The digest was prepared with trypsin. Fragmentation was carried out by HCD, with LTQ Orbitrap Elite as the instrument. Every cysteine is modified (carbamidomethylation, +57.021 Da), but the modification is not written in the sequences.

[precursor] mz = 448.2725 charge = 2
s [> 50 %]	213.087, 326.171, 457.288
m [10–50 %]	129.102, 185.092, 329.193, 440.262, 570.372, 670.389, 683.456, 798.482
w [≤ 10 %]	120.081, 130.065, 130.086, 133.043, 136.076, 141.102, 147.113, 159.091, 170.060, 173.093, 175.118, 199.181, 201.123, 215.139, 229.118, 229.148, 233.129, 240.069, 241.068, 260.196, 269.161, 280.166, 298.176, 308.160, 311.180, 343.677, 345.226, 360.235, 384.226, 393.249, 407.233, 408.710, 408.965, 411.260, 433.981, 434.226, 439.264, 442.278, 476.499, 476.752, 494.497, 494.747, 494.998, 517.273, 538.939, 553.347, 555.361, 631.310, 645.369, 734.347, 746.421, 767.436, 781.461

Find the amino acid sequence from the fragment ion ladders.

The precursor m/z of 448.2725 at charge 2+ translates to a neutral mass of 894.530 Da.

y series, C-terminal end first, starting from the mass of water plus a proton (19.018):
y1 147.113: +128.095 = K
y3 360.235: +213.122 = a gap that fits G + R, or N + V (order open)
y4 457.288: +97.053 = P
y5 570.372: +113.084 = L/I
y6 683.456: +113.084 = L/I
y7 798.482: +115.026 = D
Between the last y ion and the whole peptide (MH+): 97.06 = P

The b ions, taken from the N-terminus, build up from a proton (1.007):
b2 213.087: +212.080 = a gap that fits D + P (order open)
b3 326.171: +113.084 = L/I

Putting the steps together: PDLLP(213.122 Da)K. This is not a full sequence. Read L as L or I.

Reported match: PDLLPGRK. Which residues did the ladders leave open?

Gap 213.122 -> GR (213.123)
Total: 894.529 Da calculated, 894.530 Da from the precursor.

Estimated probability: 99%
Assigned peaks:
- y1, 147.11
- y3, 360.24
- y4, 457.29
- y4(2+), 229.15
- y5, 570.37
- y6, 683.46
- y7, 798.48
- b2, 213.09
- b3, 326.17
- y1-H2O, 129.10
- y1-NH3, 130.09
- y4-NH3, 440.26
- y5-NH3, 553.35
- y7-NH3, 781.46
- b3-H2O, 308.16
- a2, 185.09
- a3, 298.18
- internal DL-CO, 201.12
- internal DL, 229.12
- internal PGR, 311.18